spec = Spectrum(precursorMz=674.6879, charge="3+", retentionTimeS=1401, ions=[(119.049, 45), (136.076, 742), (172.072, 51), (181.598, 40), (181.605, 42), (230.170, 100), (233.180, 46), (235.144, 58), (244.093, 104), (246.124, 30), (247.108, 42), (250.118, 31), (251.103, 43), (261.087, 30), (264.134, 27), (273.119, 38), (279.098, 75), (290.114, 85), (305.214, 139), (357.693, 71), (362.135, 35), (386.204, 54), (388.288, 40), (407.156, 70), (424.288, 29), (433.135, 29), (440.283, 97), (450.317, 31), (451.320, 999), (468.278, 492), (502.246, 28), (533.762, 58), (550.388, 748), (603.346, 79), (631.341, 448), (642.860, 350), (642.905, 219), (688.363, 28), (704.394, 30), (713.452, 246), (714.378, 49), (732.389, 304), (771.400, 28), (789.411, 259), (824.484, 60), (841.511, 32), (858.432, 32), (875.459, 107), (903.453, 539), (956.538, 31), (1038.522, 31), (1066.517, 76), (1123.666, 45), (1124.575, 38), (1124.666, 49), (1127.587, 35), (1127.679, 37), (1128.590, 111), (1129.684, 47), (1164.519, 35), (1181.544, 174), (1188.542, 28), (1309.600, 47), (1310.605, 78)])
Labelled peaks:
y1 +K[TMTpro]: 451.320
y2 +V: 550.388
y3 +Y: 713.452
y4 +Q: 841.511
y5 +D: 956.538
b1 +[TMTpro]-Y: 468.278
b2 +Y: 631.341
b3 +T: 732.389
b4 +G: 789.411
b5 +N: 903.453
b6 +Y: 1066.517
b7 +D: 1181.544
b8 +Q: 1309.600
y4-NH3: 824.484
b3-H2O: 714.378
b4-H2O: 771.400
b7-NH3: 1164.519
a1: 440.283
a2: 603.346
a3: 704.394
a5: 875.459
a6: 1038.522
int. GN: 172.072
int. DQ: 244.093
int. YD-CO: 251.103
int. TGN: 273.119
int. YD: 279.098
int. YDQ: 407.156
imm. Y: 136.076
tag ion: 305.214
ID: [TMTpro]-YYTGNYDQYVK[TMTpro] (near certain, 99%)
Elemental formula: C82[13C]14H138N16[15N]4O27; Theoretical neutral mass: 2021.0391 Da; Precursor mass error: +1.4 ppm; Backbone bonds with an ion: 10 of 10; Organism: Mus musculus; Neutral mass: 2021.042 Da

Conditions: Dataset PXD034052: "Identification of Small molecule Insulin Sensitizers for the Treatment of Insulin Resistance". The sample under study is from Mus musculus. Sample details: multiplex: pooled TMTpro-16plex channels of mixed experimental conditions. The digestion used trypsin. Run on Orbitrap Eclipse, fragmented with HCD.